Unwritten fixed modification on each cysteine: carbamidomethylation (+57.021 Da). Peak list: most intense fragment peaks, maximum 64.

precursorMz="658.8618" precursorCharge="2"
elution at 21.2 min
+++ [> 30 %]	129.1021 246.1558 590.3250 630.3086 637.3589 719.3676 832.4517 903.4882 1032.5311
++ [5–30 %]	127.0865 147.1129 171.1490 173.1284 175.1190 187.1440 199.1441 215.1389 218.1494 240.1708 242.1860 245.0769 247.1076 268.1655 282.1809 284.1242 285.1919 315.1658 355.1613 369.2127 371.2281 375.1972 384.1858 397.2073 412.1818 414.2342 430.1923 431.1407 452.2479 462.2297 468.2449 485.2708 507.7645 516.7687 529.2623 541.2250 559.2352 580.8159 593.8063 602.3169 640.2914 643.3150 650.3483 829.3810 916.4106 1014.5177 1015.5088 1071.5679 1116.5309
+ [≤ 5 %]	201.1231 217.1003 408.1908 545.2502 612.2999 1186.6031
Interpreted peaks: 1032.5311: y9, 903.4882: y8, 719.3676: y6, 129.1021: a1, 832.4517: y7, 590.3250: y5, 246.1558: y2, 650.3483: precursor-NH3(2+), 462.2297: y4, 285.1919: b2, 268.1655: b2-NH3, 580.8159: y10(2+), 516.7687: y9(2+), 414.2342: b3, 397.2073: b3-NH3, 175.1190: y1, 452.2479: y8(2+), 507.7645: y9-H2O(2+), 1014.5177: y9-H2O, 468.2449: b4-NH3, 371.2281: int(LEK), 1071.5679: b9, 1015.5088: y9-NH3, 485.2708: b4, 375.1972: y3
Top candidate: [Carbamyl]-LKEALEKSEAR, confident
Chemical formula: C55H97N17O20; Precursor error: -0.4 ppm; Protein match: Myosin-7 (MYH7, P12883); Protein positions: 859-869; Taxon: Homo sapiens; Precursor neutral mass: 1315.709 Da; Order not fixed by the main ion series: none

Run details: The origin of the sample is Homo sapiens. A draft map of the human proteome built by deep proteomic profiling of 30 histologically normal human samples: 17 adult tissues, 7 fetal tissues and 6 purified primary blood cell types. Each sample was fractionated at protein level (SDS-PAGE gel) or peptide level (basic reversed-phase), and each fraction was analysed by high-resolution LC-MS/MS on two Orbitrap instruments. The sample: clinical group: histologically normal; time: fetal; material: heart; extract: basic reversed-phase peptide fractionation; method: basic reversed-phase fractionation, LTQ Orbitrap Elite; fraction: 10. Digested with trypsin. Spectra were acquired by HCD fragmentation.